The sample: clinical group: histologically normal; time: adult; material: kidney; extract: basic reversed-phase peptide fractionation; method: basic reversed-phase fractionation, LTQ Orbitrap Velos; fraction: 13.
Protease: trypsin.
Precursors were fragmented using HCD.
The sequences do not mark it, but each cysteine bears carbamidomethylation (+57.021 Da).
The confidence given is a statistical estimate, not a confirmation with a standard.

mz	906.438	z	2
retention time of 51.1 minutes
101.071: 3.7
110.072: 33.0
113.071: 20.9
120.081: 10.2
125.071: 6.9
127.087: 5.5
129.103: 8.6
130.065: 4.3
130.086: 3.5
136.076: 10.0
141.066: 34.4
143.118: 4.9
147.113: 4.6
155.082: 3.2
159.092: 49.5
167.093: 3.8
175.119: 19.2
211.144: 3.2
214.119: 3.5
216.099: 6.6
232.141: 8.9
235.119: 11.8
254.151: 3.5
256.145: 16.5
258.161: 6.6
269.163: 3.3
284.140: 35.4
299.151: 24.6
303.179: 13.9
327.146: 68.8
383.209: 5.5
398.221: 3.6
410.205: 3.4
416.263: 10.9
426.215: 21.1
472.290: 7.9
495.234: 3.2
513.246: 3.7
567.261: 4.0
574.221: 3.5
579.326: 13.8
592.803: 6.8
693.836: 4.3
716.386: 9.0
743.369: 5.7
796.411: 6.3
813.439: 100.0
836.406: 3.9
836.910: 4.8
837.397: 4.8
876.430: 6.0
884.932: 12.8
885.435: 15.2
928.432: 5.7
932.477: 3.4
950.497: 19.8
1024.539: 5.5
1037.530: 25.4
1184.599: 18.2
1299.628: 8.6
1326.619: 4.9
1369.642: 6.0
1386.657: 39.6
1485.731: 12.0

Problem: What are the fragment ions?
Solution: 175.12 is y1 +R | 232.14 is y2 +G | 303.18 is y3 +A | 416.26 is y4 +L | 579.33 is y5 +Y | 716.39 is y6 +H | 813.44 is y7 +P | 950.50 is y8 +H | 1037.53 is y9 +S | 1184.60 is y10 +F | 592.80 is y10++ | 1299.63 is y11 +D | 1386.66 is y12 +S | 693.84 is y12++ | 1485.73 is y13 +V | 743.37 is y13++ | 836.41 is y14++ +W | 141.07 is b1 +[+43.0058]-P | 327.15 is b2 +W | 426.22 is b3 +V | 513.25 is b4 +S | 796.41 is y7-NH3 | 1369.64 is y12-NH3 | 495.23 is b4-H2O | 113.07 is a1 | 299.15 is a2 | 398.22 is a3 | 235.12 is HP internal | 110.07 is immonium H | 120.08 is immonium F | 136.08 is immonium Y | 159.09 is immonium W | 836.91 is y14++ M+1

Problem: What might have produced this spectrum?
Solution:
1. [+43.0058]-PWVSDFSHPHYLAGR (99%)

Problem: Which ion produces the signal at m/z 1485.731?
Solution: m/z 1485.731: y13, the last 13 residues (VSDFSHPHYLAGR), charge 1+.

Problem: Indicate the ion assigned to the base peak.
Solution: The peak at m/z 813.439 belongs to y7, i.e. the last 7 residues (PHYLAGR), charge 1+.

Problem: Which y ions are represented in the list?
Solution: y1, y2, y3, y4, y5, y6, y7, y8, y9, y10, y11, y12, y13 and y14.

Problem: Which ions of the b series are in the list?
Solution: b1, b2, b3 and b4.